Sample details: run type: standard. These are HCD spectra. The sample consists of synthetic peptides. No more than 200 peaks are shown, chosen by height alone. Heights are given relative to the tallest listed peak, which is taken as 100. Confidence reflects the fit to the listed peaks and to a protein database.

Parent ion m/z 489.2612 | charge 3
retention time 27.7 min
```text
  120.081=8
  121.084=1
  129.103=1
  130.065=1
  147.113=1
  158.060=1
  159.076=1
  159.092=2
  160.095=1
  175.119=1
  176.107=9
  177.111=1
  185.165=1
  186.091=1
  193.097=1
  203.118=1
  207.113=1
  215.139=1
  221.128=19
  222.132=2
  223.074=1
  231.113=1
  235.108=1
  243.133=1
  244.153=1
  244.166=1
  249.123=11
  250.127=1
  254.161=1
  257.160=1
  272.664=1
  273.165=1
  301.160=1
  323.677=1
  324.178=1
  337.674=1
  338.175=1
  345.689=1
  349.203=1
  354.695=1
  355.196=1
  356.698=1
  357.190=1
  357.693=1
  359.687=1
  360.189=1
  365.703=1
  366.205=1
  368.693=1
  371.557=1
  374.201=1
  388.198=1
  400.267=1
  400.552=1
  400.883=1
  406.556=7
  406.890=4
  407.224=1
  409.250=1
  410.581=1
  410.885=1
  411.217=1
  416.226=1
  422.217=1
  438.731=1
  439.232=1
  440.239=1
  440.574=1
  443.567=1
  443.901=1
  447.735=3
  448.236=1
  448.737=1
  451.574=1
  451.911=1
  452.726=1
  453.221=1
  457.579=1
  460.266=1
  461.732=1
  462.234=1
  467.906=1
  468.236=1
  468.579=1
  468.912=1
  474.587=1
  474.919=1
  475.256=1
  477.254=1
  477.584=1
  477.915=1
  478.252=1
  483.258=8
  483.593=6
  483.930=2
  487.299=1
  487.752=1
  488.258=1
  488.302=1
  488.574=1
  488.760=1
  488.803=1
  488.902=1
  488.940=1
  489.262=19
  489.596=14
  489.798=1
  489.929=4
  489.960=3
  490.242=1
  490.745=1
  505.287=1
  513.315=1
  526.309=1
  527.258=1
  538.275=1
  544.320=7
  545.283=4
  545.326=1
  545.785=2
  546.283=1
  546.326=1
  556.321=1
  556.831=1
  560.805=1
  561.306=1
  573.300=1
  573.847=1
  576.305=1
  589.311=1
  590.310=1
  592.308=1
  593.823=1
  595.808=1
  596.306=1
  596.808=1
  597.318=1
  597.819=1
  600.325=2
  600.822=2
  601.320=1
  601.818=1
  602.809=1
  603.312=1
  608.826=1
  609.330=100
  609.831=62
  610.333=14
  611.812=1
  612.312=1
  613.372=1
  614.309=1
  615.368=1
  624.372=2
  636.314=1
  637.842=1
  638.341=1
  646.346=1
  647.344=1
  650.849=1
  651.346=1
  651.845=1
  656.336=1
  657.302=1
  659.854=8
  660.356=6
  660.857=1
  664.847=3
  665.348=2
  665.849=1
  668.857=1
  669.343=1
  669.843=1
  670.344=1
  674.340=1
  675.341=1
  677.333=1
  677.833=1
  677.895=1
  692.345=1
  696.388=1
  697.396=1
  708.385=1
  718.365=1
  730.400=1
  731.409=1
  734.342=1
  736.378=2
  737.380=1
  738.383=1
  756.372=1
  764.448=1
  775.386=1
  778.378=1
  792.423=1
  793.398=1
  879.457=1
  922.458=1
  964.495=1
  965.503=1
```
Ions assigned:
147.113,y1 +K
244.166,y2 +P
400.267,y3 +R
487.299,y4 +S
244.153,y4^2+
544.320,y5 +G
272.664,y5^2+
730.400,y6 +W
365.703,y6^2+
964.495,y8 +SF
560.805,y9^2+ +R
609.330,y10^2+ +P
406.556,y10^3+
659.854,y11^2+ +T
440.239,y11^3+
249.123,b2 +FT
589.311,b5 +PRS
736.378,b6 +F
368.693,b6^2+
922.458,b7 +W
461.732,b7^2+
611.812,b10^2+ +GSR
129.103,y1-18
526.309,y5-18
356.698,y6-18^2+
357.190,y6-17^2+
600.325,y10-18^2+
600.822,y10-17^2+
650.849,y11-18^2+
231.113,b2-18
718.365,b6-18
359.687,b6-18^2+
452.726,b7-18^2+
453.221,b7-17^2+
602.809,b10-18^2+
221.128,a2
708.385,a6
483.258,parent-18^3+
489.262,parent^3+
207.113,int(SF-28)
235.108,int(SF)
254.161,int(PR)
301.160,int(GSR)
488.258,int(PRSF)
674.340,int(PRSFW)
120.081,Imm-F
159.092,Imm-W
121.084,Imm-F 13C
160.095,Imm-W 13C
222.132,a2 13C
250.127,b2 13C
273.165,y5^2+ 13C
357.693,y6-17^2+ 13C
360.189,b6-18^2+ 13C
366.205,y6^2+ 13C
406.890,y10^3+ 13C
407.224,y10^3+ 13C2
440.574,y11^3+ 13C
462.234,b7^2+ 13C
483.593,parent-18^3+ 13C
483.930,parent-18^3+ 13C2
488.302,y4 13C
489.596,parent^3+ 13C
489.929,parent^3+ 13C2
545.326,y5 13C
546.326,y5 13C2
561.306,y9^2+ 13C
590.310,b5 13C
601.320,y10-17^2+ 13C
601.818,y10-17^2+ 13C2
603.312,b10-18^2+ 13C
609.831,y10^2+ 13C
610.333,y10^2+ 13C2
612.312,b10^2+ 13C
651.346,y11-18^2+ 13C
651.845,y11-18^2+ 13C2
660.356,y11^2+ 13C
660.857,y11^2+ 13C2
675.341,int(PRSFW) 13C
731.409,y6 13C
737.380,b6 13C
738.383,b6 13C2
965.503,y8 13C
Candidates, best first:
#1 FTPRSFWGSRPK (highly likely)
PTMs: none | Calculated mass: 1464.7626 Da | Error: -0.6 ppm | Share of listed intensity explained: 85% | Order taken from the database: none